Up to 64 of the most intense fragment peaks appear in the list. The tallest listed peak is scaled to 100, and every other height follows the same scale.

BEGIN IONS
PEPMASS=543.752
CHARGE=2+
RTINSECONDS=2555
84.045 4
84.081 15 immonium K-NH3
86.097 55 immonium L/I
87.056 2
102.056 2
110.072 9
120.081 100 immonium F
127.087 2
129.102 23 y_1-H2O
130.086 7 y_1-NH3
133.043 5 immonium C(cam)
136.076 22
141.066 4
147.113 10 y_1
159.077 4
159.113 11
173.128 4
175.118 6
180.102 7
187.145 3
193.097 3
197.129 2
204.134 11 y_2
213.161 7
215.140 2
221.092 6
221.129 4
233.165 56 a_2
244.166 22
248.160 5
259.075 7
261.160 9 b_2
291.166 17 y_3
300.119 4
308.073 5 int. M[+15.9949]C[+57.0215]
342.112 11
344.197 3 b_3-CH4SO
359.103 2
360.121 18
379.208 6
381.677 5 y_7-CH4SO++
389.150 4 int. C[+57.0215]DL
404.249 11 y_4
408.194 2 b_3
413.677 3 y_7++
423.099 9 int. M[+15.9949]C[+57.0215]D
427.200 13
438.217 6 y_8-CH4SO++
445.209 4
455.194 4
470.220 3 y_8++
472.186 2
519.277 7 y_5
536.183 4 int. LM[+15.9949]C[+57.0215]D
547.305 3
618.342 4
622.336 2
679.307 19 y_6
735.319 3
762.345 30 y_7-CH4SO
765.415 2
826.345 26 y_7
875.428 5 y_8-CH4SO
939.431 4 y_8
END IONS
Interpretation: FLM[+15.9949]C[+57.0215]DLSGK
Certainty: near certain, 99%
Alternatives: nothing close
PTMs: oxidation on M3 and carbamidomethylation on C4; Bonds covered: 8 of 8; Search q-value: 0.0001; Protein: Uncharacterized protein (DPMN_163179, A0A9D4ERL0); Stretches of unproven order: none

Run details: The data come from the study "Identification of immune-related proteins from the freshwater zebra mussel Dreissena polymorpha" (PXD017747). Sample species: Dreissena polymorpha. The protease here was trypsin. These spectra were measured on Q Exactive HF.